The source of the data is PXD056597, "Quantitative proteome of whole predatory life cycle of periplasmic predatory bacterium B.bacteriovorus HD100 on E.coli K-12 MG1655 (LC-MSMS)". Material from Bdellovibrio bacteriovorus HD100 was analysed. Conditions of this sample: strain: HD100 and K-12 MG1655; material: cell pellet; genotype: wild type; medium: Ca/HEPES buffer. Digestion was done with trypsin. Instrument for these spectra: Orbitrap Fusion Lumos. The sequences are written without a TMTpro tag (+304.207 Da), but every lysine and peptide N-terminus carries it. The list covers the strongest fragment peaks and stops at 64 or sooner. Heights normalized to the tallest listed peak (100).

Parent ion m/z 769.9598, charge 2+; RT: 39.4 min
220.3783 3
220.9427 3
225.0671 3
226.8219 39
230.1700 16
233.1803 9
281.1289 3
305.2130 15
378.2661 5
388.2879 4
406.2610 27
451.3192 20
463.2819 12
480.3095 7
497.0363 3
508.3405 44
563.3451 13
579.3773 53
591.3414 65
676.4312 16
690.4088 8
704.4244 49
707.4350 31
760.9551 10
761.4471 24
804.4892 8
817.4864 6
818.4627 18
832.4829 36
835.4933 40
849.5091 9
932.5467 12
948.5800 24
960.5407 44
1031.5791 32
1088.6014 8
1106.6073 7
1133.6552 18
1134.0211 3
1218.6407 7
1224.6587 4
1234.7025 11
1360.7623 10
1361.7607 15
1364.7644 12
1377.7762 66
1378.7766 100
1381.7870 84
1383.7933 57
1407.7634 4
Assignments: 451.3192 (y1 +K); 508.3405 (y2 +G); 579.3773 (y3 +A); 707.4350 (y4 +Q); 835.4933 (y5 +Q); 948.5800 (y6 +I); 1133.6552 (y8 +GQ); 406.2610 (b1 +T); 463.2819 (b2 +G); 591.3414 (b3 +Q); 704.4244 (b4 +I); 832.4829 (b5 +Q); 960.5407 (b6 +Q); 1031.5791 (b7 +A); 1088.6014 (b8 +G); 690.4088 (y4-17); 818.4627 (y5-17); 378.2661 (a1); 563.3451 (a3); 676.4312 (a4); 804.4892 (a5); 932.5467 (a6); 760.9551 (precursor-18^2); 761.4471 (precursor-17^2); 305.2130 (tag ion)
Top hit: TGQIQQAGK
How sure: 0.99
Modified residues: only the fixed ones
Elemental formula: C54[13C]14H117N15[15N]4O20
Monoisotopic mass: 1537.9073 Da
Precursor mass error: -1.5 ppm
Backbone bonds with an ion: 8 of 8
Protein: histidine kinase (phoR, Q6MP47)
Position in protein: 284-292
Protein's organism: Bdellovibrio bacteriovorus
Order not fixed by the main ion series: none